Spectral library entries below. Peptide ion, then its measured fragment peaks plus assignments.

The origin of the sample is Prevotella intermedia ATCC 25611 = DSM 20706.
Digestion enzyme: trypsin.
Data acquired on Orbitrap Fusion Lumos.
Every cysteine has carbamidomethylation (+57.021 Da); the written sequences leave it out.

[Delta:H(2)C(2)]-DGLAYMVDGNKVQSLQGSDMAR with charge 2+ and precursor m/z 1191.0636
175.118 8 y1
199.071 20 b2
284.160 13 a3
295.110 4 int YM
312.155 60 b3
377.196 22 y3
383.192 100 b4
518.260 4 a5
546.255 55 b5
579.255 4 y5
636.276 21 y6
677.296 13 b6
745.871 9 y14++
747.309 5 y7-NH3
764.335 14 y7
776.367 4 b7
852.920 4 y16++
877.418 9 y8
918.438 6 y17++
964.450 27 y9
999.972 10 y18++
1035.490 7 y19++
1074.500 5 y10-H2O
1075.485 10 y10-NH3
1092.509 39 y10
1120.542 11 y21++
1182.057 6 parent-H2O++
1182.555 10 parent-NH3++
1289.616 8 b12
1319.670 12 y12
1417.675 5 b13
1433.712 7 y13
1490.735 38 y14
1588.736 7 y15-NH3
1605.762 37 y15
1687.813 4 y16-NH3
1704.828 23 y16
1818.847 4 y17-NH3
1835.869 17 y17
1998.931 6 y18
P(correct): 90%